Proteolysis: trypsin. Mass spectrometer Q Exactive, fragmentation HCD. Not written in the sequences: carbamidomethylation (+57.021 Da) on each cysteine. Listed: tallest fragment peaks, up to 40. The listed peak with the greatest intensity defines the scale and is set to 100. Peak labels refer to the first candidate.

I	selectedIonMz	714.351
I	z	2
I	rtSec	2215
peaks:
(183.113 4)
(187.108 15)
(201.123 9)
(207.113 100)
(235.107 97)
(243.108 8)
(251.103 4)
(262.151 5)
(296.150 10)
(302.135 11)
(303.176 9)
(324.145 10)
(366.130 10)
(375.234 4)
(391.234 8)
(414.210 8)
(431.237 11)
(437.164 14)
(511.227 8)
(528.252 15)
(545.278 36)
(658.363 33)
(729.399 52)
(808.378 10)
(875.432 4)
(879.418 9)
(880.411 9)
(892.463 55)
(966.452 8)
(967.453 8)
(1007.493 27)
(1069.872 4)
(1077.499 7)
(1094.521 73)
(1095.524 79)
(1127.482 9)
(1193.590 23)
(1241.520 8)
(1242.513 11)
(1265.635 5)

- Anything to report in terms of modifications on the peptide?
  No, there is none to report.

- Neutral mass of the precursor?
  Applying (m/z − 1.00728) × 2 yields 1426.687 Da.

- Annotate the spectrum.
  187.108 is internal VS, 207.113 is a2, 235.107 is b2, 243.108 is internal NQ, 302.135 is internal VSD, 303.176 is y2, 366.130 is internal SDY, 414.210 is y3-NH3, 431.237 is y3, 437.164 is internal SDYA, 528.252 is y4-NH3, 545.278 is y4, 658.363 is y5, 729.399 is y6, 875.432 is y7-NH3, 892.463 is y7, 1007.493 is y8, 1077.499 is y9-NH3, 1094.521 is y9, 1095.524 is y9 iso1, 1193.590 is y10

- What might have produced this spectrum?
  YAVSDYALNQQR, 99%

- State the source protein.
  Uncharacterized protein (LMXM_08_29_1000, E9ALX2), residues 570 to 581.

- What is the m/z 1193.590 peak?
  Ion: y10. m/z: 1193.590. Corresponds to the last 10 residues (VSDYALNQQR), charge 1+.